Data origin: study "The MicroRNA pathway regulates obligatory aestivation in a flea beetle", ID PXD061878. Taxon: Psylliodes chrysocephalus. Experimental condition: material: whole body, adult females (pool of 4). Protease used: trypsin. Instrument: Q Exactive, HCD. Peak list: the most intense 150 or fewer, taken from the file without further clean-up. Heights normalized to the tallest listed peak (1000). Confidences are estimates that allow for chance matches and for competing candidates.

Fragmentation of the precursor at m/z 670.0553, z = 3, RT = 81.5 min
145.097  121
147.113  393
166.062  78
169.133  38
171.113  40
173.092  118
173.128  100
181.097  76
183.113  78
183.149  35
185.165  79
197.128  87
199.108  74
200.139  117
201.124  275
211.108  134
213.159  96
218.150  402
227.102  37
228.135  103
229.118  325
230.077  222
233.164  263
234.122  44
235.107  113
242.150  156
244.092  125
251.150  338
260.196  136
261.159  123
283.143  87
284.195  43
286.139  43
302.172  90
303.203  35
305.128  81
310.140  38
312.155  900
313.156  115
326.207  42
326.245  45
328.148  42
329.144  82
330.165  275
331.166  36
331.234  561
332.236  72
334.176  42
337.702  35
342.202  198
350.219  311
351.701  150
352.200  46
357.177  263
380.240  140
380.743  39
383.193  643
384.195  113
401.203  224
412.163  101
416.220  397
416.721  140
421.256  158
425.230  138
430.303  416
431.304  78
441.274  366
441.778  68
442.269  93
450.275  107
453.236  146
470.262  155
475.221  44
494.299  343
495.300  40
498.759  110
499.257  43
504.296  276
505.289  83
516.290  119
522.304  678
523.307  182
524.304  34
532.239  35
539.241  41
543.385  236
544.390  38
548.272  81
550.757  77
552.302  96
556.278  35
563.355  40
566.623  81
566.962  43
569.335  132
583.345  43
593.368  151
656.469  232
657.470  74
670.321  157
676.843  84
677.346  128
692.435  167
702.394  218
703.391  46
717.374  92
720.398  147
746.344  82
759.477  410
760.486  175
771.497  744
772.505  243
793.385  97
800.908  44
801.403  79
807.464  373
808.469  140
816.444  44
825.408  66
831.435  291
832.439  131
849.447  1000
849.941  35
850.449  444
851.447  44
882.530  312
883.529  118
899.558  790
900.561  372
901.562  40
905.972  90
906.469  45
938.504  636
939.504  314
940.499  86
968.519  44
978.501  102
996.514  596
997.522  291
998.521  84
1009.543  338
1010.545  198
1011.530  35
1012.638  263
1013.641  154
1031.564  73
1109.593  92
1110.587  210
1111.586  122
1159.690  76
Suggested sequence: LHVATPTEFLQDLIVIAK
Confidence: firm
Close rivals: n/a
Mass error: +1.8 ppm
Matched intensity: 60%
Backbone bonds with an ion: 15 of 17
Protein: Vitellogenin domain-containing protein (PSYICH_LOCUS4632, A0A9P0G871)
Peak assignments: 145.097 = internal AT-28 | 147.113 = y(1) | 171.113 = internal VA | 173.092 = internal AT | 181.097 = internal TP-18 | 185.165 = internal IV-28 | 199.108 = internal TP | 200.139 = y(2)-18 | 201.124 = y(2)-17 | 213.159 = internal IV | 218.150 = y(2) | 229.118 = internal DL | 233.164 = internal FL-28 | 242.150 = internal LQ | 244.092 = internal QD | 251.150 = b(2) | 261.159 = internal FL | 284.195 = internal VIA | 310.140 = internal PTE-18 | 326.245 = internal LIV | 328.148 = internal PTE | 331.234 = y(3) | 332.236 = y(3) iso1 | 342.202 = internal DLI | 350.219 = b(3) | 351.701 = b(7)-18^2+ | 352.200 = b(7)-18^2+ iso1 | 357.177 = internal LQD | 416.220 = b(8)-18^2+ | 416.721 = b(8)-18^2+ iso1 | 421.256 = b(4) | 425.230 = b(8)^2+ | 430.303 = y(4) | 431.304 = y(4) iso1 | 441.274 = y(8)-18^2+ | 441.778 = y(8)-18^2+ iso1 | 450.275 = y(8)^2+ | 470.262 = internal LQDL | 475.221 = internal PTEF | 498.759 = b(9)^2+ | 499.257 = b(9)^2+ iso1 | 504.296 = b(5)-18 | 522.304 = b(5) | 523.307 = b(5) iso1 | 543.385 = y(5) | 544.390 = y(5) iso1 | 656.469 = y(6) | 657.470 = y(6) iso1 | 676.843 = b(12)^2+ | 677.346 = b(12)^2+ iso1 | 702.394 = b(7)-18 | 703.391 = b(7)-18 iso1 | 720.398 = b(7) | 771.497 = y(7) | 772.505 = y(7) iso1 | 831.435 = b(8)-18 | 832.439 = b(8)-18 iso1 | 849.447 = b(8) | 850.449 = b(8) iso1 | 851.447 = b(8) iso2 | 882.530 = y(8)-17 | 883.529 = y(8)-17 iso1 | 899.558 = y(8) | 900.561 = y(8) iso1 | 901.562 = y(8) iso2 | 968.519 = a(9) | 978.501 = b(9)-18 | 996.514 = b(9) | 997.522 = b(9) iso1 | 998.521 = b(9) iso2 | 1012.638 = y(9) | 1013.641 = y(9) iso1 | 1109.593 = b(10)